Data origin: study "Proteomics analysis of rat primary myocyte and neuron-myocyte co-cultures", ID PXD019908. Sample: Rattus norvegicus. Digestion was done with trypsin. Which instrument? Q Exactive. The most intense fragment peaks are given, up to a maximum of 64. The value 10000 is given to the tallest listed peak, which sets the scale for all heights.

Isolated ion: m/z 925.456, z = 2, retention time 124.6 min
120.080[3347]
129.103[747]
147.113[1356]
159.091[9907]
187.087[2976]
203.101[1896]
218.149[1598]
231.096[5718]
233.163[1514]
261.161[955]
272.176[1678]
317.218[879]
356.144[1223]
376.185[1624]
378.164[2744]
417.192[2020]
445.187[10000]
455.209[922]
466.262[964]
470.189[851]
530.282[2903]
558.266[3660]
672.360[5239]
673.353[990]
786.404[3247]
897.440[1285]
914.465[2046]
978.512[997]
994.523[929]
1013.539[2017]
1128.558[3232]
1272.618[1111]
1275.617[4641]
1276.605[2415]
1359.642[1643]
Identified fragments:
y1: 147.11
y2: 218.15
y3: 317.22
y6: 672.36
y7: 786.40
y8: 914.47
y9: 1013.54
y10: 1128.56
b10: 1275.62
y1-H2O: 129.10
y8-NH3: 897.44
b3-NH3: 445.19
b4-NH3: 558.27
int(IF): 261.16
int(PEE): 356.14
int(IFD): 376.19
int(NPEE): 470.19
immonium F: 120.08
immonium W: 159.09
ID: QFWIFDVQNPEEVAK
Probability: 99%
Modifications: none | Molecular formula: C87H124N20O25 | Explained intensity: 65% | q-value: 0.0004 | Neutral mass: 1848.897 Da | Order not shown by the fragments: Q1-F5